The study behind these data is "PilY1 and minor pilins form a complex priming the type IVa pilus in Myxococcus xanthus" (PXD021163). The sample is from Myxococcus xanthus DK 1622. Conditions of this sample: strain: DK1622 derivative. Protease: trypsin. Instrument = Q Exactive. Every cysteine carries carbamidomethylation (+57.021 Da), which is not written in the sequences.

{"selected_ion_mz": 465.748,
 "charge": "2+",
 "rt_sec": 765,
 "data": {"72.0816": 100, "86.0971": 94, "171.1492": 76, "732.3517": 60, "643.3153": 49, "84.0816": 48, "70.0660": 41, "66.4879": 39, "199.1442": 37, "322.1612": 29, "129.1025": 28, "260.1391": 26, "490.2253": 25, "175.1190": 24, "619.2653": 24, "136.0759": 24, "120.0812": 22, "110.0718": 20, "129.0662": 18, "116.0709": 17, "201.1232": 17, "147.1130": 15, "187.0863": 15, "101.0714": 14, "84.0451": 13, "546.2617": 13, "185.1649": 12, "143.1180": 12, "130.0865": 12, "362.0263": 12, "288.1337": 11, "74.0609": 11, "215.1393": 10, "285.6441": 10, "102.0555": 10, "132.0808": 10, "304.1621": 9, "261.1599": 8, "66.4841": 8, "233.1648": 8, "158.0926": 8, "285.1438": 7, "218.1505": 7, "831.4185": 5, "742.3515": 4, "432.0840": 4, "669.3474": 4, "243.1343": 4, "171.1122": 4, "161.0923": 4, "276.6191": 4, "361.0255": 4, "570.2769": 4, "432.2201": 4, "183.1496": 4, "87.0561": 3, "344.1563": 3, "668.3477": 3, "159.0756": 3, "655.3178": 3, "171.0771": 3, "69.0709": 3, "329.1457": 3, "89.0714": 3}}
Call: VVLEGEER (confidence 0.99)
Modifications: none | Calculated mass: 929.4818 Da | Cleavages seen: 6 of 7 | Species: Myxococcus xanthus | Order not shown by the fragments: G5-E6
Peak annotations: 72.0816 -> immonium V, 84.0451 -> immonium E-H2O, 86.0971 -> immonium L/I, 102.0555 -> immonium E, 158.0926 -> y1-NH3, 171.1492 -> a2, 175.1190 -> y1, 199.1442 -> b2, 215.1393 -> int LE-CO, 243.1343 -> int LE, 304.1621 -> y2, 490.2253 -> y4, 619.2653 -> y5, 732.3517 -> y6, 831.4185 -> y7